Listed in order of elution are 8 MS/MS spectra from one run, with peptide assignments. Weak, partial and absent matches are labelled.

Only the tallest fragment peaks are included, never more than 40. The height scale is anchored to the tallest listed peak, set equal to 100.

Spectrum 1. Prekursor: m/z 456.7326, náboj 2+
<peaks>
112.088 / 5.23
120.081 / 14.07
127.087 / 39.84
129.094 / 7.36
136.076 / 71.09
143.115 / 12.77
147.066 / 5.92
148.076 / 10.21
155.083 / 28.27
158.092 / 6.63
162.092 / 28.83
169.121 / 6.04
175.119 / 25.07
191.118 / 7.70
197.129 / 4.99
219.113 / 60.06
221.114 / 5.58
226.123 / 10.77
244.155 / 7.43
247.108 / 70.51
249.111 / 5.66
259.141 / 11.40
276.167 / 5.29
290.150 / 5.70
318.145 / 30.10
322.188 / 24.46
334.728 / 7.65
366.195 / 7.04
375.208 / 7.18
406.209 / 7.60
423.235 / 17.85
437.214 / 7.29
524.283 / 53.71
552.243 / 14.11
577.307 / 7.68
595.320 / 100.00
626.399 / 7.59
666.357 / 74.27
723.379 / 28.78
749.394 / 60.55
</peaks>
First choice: [+26.0157]-YGAATFTR - probable
PTMs: an acetaldehyde adduct on the N-terminus | Cleavages seen: 7 of 7
Fragment annotation: 112.088 R-NH3 immonium, 120.081 F immonium, 136.076 Y immonium, 158.092 y1-NH3, 162.092 a1, 175.119 y1, 219.113 a2, 247.108 b2, 259.141 y2-NH3, 276.167 y2, 290.150 a3, 318.145 b3, 406.209 y3-NH3, 423.235 y3, 524.283 y4, 577.307 y5-H2O, 595.320 y5, 666.357 y6, 723.379 y7

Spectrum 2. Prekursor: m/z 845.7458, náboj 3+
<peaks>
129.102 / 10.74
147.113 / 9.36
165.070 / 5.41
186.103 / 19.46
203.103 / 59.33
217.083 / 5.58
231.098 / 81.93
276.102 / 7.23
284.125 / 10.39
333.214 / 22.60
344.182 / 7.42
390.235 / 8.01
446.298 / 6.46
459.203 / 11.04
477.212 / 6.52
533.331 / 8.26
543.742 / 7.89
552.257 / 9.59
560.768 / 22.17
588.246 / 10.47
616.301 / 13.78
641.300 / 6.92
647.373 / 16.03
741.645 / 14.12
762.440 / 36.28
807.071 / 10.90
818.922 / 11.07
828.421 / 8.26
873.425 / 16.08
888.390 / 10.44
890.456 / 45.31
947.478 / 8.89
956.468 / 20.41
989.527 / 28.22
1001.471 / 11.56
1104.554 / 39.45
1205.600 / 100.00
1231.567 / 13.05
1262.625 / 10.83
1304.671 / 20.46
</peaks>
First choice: TEIDK[+57.0215]PSQM[+15.9949]QVTDVQDNSISVK - favoured; or TEID[+57.0215]KPSQM[+15.9949]QVTDVQDNSISVK - outside chance
Same sequence; the site is what is uncertain.
Fragment annotation (best match): 129.102 y1-H2O, 147.113 y1, 203.103 a2, 217.083 int. TD, 231.098 b2, 276.102 int. QM[+15.9949], 333.214 y3, 344.182 b3, 446.298 y4, 533.331 y5, 543.742 b9-NH3++, 552.257 b9++, 588.246 int. PSQM[+15.9949]Q, 647.373 y6, 873.425 y8-NH3, 890.456 y8, 956.468 b8, 989.527 y9, 1104.554 y10, 1205.600 y11, 1231.567 b10, 1304.671 y12

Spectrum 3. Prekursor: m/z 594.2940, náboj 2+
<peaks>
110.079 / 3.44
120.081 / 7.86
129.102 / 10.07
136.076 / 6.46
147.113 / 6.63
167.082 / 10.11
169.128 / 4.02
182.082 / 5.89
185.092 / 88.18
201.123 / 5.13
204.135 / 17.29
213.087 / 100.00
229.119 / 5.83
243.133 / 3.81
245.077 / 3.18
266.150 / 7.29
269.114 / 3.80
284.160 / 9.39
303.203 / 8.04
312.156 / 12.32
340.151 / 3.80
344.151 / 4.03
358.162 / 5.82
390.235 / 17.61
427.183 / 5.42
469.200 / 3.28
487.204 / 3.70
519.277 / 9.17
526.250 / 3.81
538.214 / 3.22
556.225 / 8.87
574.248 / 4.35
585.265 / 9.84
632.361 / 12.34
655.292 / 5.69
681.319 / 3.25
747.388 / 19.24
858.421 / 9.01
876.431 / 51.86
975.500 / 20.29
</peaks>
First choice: [+26.0157]-DAVEDLESVGK - probable
PTMs: an acetaldehyde adduct on the N-terminus | Cleavages seen: 9 of 10 | Protein match: Dermcidin (DCD, P81605)
Fragment annotation: 129.102 y1-H2O, 147.113 y1, 185.092 a2, 201.123 int. VE-CO, 204.135 y2, 213.087 b2, 229.119 int. VE, 243.133 int. LE, 245.077 int. ED, 284.160 a3, 303.203 y3, 312.156 b3, 340.151 int. EDL-H2O, 358.162 int. EDL, 390.235 y4, 487.204 int. EDLE, 519.277 y5, 538.214 b5-H2O, 556.225 b5, 632.361 y6, 747.388 y7, 858.421 y8-H2O, 876.431 y8, 975.500 y9

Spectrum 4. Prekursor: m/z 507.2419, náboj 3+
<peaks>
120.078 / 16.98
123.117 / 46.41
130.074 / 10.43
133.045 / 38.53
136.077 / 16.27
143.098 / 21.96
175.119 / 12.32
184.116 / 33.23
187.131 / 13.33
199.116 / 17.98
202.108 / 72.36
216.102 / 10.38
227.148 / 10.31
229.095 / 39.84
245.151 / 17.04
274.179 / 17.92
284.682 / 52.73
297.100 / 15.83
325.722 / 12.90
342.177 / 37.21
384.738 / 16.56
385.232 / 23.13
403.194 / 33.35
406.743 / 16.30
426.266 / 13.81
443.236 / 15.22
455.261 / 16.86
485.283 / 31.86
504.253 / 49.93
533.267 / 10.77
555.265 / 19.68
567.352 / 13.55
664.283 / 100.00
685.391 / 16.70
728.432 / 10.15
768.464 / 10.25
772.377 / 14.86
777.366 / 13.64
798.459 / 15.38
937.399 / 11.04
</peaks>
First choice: [+57.0215]-GNLLQC[+57.0215]IC[+57.0215]TGNGR - favoured
Fragment annotation: 133.045 C(cam) immonium, 175.119 y1, 202.108 y4++, 229.095 b2, 342.177 b3, 455.261 b4, 504.253 y5, 664.283 y6, 777.366 y7, 937.399 y8

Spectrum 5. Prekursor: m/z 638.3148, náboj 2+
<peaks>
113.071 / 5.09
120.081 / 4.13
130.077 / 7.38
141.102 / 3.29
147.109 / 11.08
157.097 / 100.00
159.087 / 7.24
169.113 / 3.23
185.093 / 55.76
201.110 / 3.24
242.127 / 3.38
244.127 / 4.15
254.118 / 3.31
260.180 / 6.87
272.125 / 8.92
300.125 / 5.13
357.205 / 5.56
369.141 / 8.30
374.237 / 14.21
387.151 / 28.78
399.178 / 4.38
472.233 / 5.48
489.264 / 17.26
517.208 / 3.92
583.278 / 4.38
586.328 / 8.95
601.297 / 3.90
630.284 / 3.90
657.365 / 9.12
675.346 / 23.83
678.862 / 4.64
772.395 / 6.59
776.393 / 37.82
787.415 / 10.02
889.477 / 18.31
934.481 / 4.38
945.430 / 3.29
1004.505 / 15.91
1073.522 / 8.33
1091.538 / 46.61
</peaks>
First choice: [+26.0157]-SASDLTWDNLK - favoured
Fragment annotation: 157.097 a2, 185.093 b2, 244.127 a3, 272.125 b3, 369.141 b4-H2O, 374.237 y3, 387.151 b4, 489.264 y4, 517.208 int. TWDN, 583.278 b6-H2O, 675.346 y5, 776.393 y6, 889.477 y7, 1004.505 y8, 1073.522 y9-H2O, 1091.538 y9

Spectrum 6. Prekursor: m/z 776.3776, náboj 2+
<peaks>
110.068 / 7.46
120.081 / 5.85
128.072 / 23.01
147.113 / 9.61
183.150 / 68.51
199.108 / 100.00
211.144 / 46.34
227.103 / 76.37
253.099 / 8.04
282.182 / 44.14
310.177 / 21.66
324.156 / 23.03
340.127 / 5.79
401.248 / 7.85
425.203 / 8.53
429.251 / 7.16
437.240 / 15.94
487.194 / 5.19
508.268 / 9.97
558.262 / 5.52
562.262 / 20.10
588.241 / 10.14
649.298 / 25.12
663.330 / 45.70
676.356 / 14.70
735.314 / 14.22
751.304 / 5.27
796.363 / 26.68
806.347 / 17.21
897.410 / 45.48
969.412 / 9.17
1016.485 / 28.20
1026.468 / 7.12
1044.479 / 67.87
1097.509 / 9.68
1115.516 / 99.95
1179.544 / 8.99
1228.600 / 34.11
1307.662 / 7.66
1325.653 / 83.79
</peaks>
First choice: [+26.0157]-AEPLAFTFSHDYK - probable
PTMs: an acetaldehyde adduct on the N-terminus | Cleavages seen: 11 of 12 | Protein match: Apolipoprotein B-100 (APOB, P04114)
Fragment annotation: 120.081 F immonium, 147.113 y1, 183.150 int. PL-CO, 199.108 a2, 211.144 int. PL, 227.103 b2, 282.182 int. PLA, 310.177 y2, 324.156 b3, 340.127 int. SHD, 425.203 y3, 429.251 int. PLAF, 437.240 b4, 487.194 int. FSHD, 558.262 y9++, 562.262 y4, 649.298 y5, 663.330 y11++, 796.363 y6, 897.410 y7, 1026.468 y8-H2O, 1044.479 y8, 1097.509 y9-H2O, 1115.516 y9, 1228.600 y10, 1325.653 y11

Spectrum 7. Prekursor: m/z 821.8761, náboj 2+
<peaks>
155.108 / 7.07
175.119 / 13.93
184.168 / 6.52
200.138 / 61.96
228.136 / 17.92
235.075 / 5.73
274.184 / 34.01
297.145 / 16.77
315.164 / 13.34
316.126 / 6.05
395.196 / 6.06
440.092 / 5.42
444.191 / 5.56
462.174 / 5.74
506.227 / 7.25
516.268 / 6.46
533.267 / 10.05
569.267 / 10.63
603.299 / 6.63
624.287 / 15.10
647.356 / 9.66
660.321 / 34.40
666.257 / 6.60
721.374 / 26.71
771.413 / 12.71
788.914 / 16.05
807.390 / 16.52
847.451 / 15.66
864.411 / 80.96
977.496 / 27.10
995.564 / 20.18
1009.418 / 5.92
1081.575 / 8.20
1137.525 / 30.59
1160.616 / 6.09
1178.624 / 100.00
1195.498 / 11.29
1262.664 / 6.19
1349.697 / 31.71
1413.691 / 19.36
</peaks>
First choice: LLC[+47.9847]QC[+57.0215]LGFGSGHFR - probable
PTMs: trioxidation on C3 and carbamidomethylation on C5 | Formula: C70H107N21O21S2 | Cleavages seen: 8 of 13 | Protein match: Fibronectin (FN1, P02751)
Fragment annotation: 175.119 y1, 395.196 y7-H2O++, 440.092 int. C[+47.9847]QC[+57.0215], 506.227 b4, 516.268 y4, 569.267 y10++, 603.299 y5, 624.287 y11-H2O++, 660.321 y6, 666.257 b5, 807.390 y7, 864.411 y8, 977.496 y9, 1137.525 y10

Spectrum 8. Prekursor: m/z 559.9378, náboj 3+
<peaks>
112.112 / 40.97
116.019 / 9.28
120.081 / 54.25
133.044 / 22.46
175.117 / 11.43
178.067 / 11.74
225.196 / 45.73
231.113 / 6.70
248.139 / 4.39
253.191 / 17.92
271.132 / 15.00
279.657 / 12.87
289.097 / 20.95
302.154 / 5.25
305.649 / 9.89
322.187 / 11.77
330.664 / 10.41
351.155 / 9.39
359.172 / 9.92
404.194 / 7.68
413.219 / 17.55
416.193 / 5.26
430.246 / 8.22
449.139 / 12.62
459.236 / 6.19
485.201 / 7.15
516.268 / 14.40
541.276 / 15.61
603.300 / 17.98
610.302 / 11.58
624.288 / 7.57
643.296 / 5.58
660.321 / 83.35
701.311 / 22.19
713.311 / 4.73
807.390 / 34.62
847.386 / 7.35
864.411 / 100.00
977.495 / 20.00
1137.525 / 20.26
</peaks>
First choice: [+26.0157]-LLC[+57.0215]QC[+57.0215]LGFGSGHFR - probable
PTMs: an acetaldehyde adduct on the N-terminus, carbamidomethylation on C3 and carbamidomethylation on C5 | Cleavages seen: 11 of 13 | Protein match: Fibronectin (FN1, P02751)
Fragment annotation: 112.112 a1, 120.081 F immonium, 133.044 C(cam) immonium, 175.117 y1, 225.196 a2, 253.191 b2, 289.097 int. C[+57.0215]Q, 302.154 y5++, 322.187 y2, 330.664 y6++, 404.194 y7++, 413.219 b3, 516.268 y4, 541.276 b4, 603.300 y5, 624.288 y11-H2O++, 643.296 y6-NH3, 660.321 y6, 701.311 b5, 713.311 y12++, 807.390 y7, 847.386 y8-NH3, 864.411 y8, 977.495 y9, 1137.525 y10

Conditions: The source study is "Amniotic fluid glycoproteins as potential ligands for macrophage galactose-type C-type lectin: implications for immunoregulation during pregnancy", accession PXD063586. The sample was obtained from Homo sapiens. The study tests whether human amniotic fluid glycoproteins bind the macrophage galactose-type C-type lectin (MGL, CLEC10A), a possible immunoregulatory route during pregnancy. Amniotic fluid proteins were isolated by MGL pull-down and by the GalNAc-binding lectins WFL and VVL, and identified by LC-MS/MS. MGL-isolated proteins were also separated by gel into fractions. Sample conditions: material: amniotic fluid. Enzyme: trypsin. MS instrument: Orbitrap Exploris 480.